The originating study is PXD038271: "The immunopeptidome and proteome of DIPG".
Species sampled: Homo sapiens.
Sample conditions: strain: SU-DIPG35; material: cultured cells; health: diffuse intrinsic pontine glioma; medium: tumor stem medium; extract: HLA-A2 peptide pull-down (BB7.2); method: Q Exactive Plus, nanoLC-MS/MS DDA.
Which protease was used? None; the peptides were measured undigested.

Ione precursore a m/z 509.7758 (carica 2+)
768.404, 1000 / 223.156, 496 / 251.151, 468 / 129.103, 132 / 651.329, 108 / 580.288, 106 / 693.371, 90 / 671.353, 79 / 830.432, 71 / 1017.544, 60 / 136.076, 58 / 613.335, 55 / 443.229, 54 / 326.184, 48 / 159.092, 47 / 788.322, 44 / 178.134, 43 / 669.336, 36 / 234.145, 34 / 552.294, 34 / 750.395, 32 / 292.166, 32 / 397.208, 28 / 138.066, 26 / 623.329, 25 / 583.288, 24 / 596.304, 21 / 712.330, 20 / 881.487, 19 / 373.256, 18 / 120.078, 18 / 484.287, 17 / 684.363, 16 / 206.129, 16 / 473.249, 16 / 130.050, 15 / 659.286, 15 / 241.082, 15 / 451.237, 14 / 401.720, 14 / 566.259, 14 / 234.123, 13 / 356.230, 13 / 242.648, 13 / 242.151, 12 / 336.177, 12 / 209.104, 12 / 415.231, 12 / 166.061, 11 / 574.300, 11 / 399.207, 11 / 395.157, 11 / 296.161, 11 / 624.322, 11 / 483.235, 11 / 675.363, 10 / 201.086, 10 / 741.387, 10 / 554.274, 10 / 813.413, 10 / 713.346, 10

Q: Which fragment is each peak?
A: 326.184 -> y3, 473.249 -> y4, 574.300 -> y5, 671.353 -> y6, 336.177 -> y6 2+, 768.404 -> y7, 881.487 -> y8, 251.151 -> b2, 693.371 -> b6, 830.432 -> b7, 451.237 -> b8 2+, 750.395 -> y7-H2O, 675.363 -> b6-H2O, 223.156 -> a2, 209.104 -> internal-HA, 296.161 -> internal-PPT, 443.229 -> internal-PPTF, 483.235 -> internal-PTFH, 554.274 -> internal-PTFHA, 580.288 -> internal-PPTFH, 651.329 -> internal-PPTFHA, 120.078 -> F immonium

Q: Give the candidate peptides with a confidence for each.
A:
1) HLPPTFHAV | secure, 99%

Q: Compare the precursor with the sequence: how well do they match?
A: Calc. m/z 509.7771, error -2.5 ppm.

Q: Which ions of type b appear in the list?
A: b2, b6, b7 and b8.

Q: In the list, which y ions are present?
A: y3, y4, y5, y6, y7 and y8.